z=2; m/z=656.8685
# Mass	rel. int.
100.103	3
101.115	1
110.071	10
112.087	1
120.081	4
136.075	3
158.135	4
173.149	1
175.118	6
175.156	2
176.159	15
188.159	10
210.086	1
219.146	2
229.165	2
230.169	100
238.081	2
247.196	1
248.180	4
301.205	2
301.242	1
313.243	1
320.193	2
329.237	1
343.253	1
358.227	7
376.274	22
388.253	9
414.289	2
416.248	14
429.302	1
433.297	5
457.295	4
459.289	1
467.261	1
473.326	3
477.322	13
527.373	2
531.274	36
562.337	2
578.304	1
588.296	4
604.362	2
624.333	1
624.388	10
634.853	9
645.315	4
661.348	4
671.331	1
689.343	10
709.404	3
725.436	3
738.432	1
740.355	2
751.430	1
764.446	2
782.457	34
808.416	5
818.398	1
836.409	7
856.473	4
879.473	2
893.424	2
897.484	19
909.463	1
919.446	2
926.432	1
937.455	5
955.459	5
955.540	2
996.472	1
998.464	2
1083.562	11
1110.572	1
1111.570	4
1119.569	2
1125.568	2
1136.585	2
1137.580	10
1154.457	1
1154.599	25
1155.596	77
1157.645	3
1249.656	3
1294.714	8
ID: (tmt)-WDGTFTK(tmt)
Match probability: 0.99
PTMs: a TMT 6/10/11-plex tag on the N-terminus and a TMT 6/10/11-plex tag on K7
Molecular formula: C56[13C]8H95N11[15N]2O16
Calculated mass: 1311.7229 Da
Error: -0.3 ppm
Bond coverage: 6 of 6
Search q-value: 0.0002
Protein: Sushi domain-containing protein (NEMVEDRAFT_v1g98279, A7RZ29)
Species: Nematostella vectensis
Neutral mass: 1311.722 Da
Order taken from the database: none
What each peak is:
120.081,immonium F
230.169,whole tag
376.274,y1
388.253,a1
416.248,b1
477.322,y2
531.274,b2
588.296,b3
624.388,y3
661.348,a4
671.331,b4-H2O
689.343,b4
725.436,y4
764.446,y5-H2O
782.457,y5
808.416,a5
818.398,b5-H2O
836.409,b5
879.473,y6-H2O
897.484,y6
909.463,a6
919.446,b6-H2O
937.455,b6

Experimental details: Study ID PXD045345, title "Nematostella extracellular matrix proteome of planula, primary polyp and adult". This one is from Nematostella vectensis. Sample details: material: decellularized mesoglea (extracellular matrix). Digestion of the proteins employed trypsin. MS used: Q Exactive.